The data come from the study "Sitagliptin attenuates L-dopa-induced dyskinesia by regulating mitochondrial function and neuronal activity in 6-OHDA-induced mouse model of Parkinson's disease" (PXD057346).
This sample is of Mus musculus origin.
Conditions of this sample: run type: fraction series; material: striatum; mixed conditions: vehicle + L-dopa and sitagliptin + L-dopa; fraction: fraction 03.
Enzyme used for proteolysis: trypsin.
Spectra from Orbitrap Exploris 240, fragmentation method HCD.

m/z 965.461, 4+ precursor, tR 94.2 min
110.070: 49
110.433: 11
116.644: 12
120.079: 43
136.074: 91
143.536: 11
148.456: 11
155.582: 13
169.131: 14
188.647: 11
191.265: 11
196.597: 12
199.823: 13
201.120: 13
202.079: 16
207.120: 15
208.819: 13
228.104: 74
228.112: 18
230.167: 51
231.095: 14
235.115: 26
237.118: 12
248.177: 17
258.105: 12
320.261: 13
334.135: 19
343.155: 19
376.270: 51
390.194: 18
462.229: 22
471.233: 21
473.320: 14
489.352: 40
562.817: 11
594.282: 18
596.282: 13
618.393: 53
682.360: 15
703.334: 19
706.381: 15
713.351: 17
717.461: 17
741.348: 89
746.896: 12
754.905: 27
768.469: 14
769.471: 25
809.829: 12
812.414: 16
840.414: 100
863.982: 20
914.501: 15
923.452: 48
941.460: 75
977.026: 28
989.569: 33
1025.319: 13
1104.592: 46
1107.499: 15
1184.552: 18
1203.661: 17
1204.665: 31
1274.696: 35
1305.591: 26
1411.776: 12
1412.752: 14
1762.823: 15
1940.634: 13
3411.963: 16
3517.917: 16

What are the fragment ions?
y1 +K[TMT6plex] (376.270) | y2 +L (489.352) | y3 +E (618.393) | y4 +V (717.461) | y7 +GNT (989.569) | y8 +D (1104.592) | y9 +V (1203.661) | y10 +A (1274.696) | y11++ +H (706.381) | y12++ +P (754.905) | b1 +[TMT6plex]-C[Carbamidomethyl] (390.194) | b3 +FG (594.282) | b4 +F (741.348) | b5 +V (840.414) | b6 +T (941.460) | b9 +YSN (1305.591) | b6-H2O (923.452) | a4 (713.351) | internal VT (201.120) | internal SN (202.079) | internal PH-CO (207.120) | internal PH (235.115) | internal ADA (258.105) | internal NVE (343.155) | imm H (110.070) | imm F (120.079) | imm Y (136.074) | cleaved tag (230.167)

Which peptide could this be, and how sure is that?
[TMT6plex]-C[Carbamidomethyl]FGFVTYSNVEEADAAMAASPHAVDGNTVELK[TMT6plex] (prob. 0.99)

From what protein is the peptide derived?
Heterogeneous nuclear ribonucleoprotein A0 (Hnrnpa0, Q9CX86), residues 49 to 80.

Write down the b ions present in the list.
b1, b3, b4, b5, b6 and b9.

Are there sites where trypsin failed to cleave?
No.